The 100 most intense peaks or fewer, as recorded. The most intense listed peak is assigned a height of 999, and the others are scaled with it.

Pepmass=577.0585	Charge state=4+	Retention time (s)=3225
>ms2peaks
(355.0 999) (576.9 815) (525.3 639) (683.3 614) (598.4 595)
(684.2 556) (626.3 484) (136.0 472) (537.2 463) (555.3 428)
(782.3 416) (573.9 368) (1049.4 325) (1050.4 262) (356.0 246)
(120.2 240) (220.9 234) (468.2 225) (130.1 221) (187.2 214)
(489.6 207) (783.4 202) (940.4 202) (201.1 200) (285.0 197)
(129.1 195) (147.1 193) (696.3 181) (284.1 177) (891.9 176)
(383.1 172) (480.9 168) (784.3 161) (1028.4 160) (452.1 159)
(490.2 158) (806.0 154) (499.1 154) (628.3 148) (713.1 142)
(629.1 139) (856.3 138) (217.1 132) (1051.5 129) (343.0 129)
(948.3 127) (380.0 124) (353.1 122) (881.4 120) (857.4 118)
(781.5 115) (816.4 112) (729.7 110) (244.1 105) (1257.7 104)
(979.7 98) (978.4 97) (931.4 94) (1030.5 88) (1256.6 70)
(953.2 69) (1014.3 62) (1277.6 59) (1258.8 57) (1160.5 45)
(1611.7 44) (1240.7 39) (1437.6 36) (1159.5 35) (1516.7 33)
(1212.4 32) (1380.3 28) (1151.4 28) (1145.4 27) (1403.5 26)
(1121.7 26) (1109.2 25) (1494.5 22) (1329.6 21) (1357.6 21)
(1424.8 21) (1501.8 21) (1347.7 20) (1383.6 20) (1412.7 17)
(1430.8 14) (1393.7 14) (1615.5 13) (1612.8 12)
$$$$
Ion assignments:
b3: 355.0
b11++: 525.3
y6: 683.3
b6 or y5: 626.3
b5-H2O: 537.2
b5: 555.3
y7: 782.3
b12++: 573.9
b11: 1049.4
b11 M+1: 1050.4
b3 M+1: 356.0
b4: 468.2
y7 M+1: 783.4
y1: 147.1
y9: 1028.4
b10++: 490.2
y13++ or b14++: 713.1
y8 or b9: 881.4
b10: 978.4
y11: 1256.6
b13: 1277.6
y10: 1159.5
Best candidate: RVVISAPSAD(-h2o)APMFVVGVNHEK
Assignment confidence: low, 50%
Other possibilities: RVVISAPS(-h2o)ADAPMFVVGVNHEK (very low, 25%); RVVIS(-h2o)APSADAPMFVVGVNHEK (very low, 5%)
Observed mass: 2304.205 Da

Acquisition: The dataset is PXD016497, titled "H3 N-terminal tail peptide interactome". Sample origin: Xenopus laevis. The sample: material: egg extract; extract: biotinylated H3.3 N-terminal tail peptide pull-down, streptavidin beads. Protease for the digest: trypsin. The measurements used Orbitrap Fusion as the mass spectrometer and HCD for fragmentation. MS2 resolution: low (0.5 m/z tolerance).